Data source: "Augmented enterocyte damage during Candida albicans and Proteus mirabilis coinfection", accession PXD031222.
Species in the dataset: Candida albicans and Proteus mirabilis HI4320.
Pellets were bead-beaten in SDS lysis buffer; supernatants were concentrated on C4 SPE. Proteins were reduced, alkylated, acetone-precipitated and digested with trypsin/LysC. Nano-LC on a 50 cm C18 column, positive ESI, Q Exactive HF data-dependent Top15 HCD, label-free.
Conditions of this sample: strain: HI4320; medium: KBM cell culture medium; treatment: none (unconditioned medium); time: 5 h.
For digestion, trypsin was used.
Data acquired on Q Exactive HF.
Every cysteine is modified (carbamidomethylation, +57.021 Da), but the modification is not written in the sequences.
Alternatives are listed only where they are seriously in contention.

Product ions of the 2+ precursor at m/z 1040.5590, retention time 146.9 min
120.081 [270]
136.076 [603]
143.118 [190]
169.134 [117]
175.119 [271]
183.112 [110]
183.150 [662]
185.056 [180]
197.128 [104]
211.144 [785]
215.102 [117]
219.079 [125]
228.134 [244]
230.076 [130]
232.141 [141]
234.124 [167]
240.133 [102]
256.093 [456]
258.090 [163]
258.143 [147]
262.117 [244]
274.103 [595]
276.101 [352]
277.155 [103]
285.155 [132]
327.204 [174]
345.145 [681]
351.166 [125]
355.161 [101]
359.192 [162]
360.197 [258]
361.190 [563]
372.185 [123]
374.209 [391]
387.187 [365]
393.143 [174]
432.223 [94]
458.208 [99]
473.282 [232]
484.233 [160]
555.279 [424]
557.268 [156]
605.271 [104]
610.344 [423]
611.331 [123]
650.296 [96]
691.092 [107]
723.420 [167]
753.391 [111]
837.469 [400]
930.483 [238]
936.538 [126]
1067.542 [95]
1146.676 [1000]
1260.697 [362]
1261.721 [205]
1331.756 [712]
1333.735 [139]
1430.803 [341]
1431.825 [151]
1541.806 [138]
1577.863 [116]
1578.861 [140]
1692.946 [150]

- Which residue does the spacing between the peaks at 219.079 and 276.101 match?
  The spacing of 57.022 matches glycine (G), whose residue mass is 57.021.

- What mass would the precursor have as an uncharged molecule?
  2079.103 Da, the result of (m/z minus 1.00728) times 2.

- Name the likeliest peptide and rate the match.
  {"MSGINFVANPLVNIHLQGR": 0.99}

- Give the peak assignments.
  120.08 → Imm-F
175.12 → y1
219.08 → b2
232.14 → y2
240.13 → int(SGI-H2O)
258.09 → b3-H2O
258.14 → int(SGI)
276.10 → b3
285.16 → int(GIN)
327.20 → int(LVN)
360.20 → y3
372.19 → int(SGIN)
432.22 → int(GINF)
473.28 → y4
610.34 → y5
650.30 → b6
723.42 → y6
837.47 → y7
936.54 → y8
1146.68 → y10
1260.70 → y11
1331.76 → y12
1430.80 → y13
1577.86 → y14
1578.86 → y14 isotope

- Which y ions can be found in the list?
  y1, y2, y3, y4, y5, y6, y7, y8, y10, y11, y12, y13 and y14.